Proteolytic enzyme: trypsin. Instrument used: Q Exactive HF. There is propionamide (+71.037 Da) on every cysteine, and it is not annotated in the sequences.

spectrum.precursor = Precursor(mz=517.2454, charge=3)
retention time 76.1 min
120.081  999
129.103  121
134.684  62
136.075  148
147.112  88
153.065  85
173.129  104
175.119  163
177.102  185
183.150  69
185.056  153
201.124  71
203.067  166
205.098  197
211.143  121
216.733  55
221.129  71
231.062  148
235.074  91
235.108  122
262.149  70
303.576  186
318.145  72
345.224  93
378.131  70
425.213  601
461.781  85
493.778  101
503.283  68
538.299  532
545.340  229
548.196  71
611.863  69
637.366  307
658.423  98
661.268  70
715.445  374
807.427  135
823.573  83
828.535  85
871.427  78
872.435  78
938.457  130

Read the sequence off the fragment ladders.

The precursor is at m/z 517.2454, its charge is 3+, and its neutral mass is 1548.714 Da.

y ions in order from the C-terminus, measured from water plus a proton (19.018):
y1 175.119: +156.101 = R
y2 262.149: +87.030 = S
y3 425.213: +163.064 = Y
y4 538.299: +113.086 = L/I
y5 637.366: +99.067 = V
y7 871.427: +234.061 = tentatively M(+15.99) + S, order unknown
Spacing between the final y ion and MH+: 678.29 = residues not identified by this step

b ladder as read from the N-terminus, with a proton (1.007) as the base:
b2 231.062: +230.055 = maybe D + D
b3 378.131: +147.069 = F

Given the precursor mass, the b ion at 378.131 and the y ion at 871.427 break bonds that are 301.17 apart: residues not identified by this step

So far the sequence reads <gap 230.055>F<gap 301.17><gap 234.061>VLYSR, with masses in place of the unread parts. Each L may be isoleucine.

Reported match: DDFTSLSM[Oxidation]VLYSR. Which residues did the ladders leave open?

Gap 230.055 -> DD (230.054)
Gap 301.17 -> TSL (301.164)
Gap 234.061 -> SM[Oxidation] (234.067)
Peptide mass: 1548.713 Da (calculated).

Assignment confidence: very high, 99%
Fragment ions: 120.081 = F immonium; 425.213 = y3; 538.299 = y4; 637.366 = y5; 203.067 = a2; 175.119 = y1; 136.075 = Y immonium; 231.062 = b2; 173.129 = internal SL-CO; 235.074 = internal SM[Oxidation]; 872.435 = y7 M+1; 871.427 = y7; 201.124 = internal SL; 548.196 = b5-H2O; 262.149 = y2; 378.131 = b3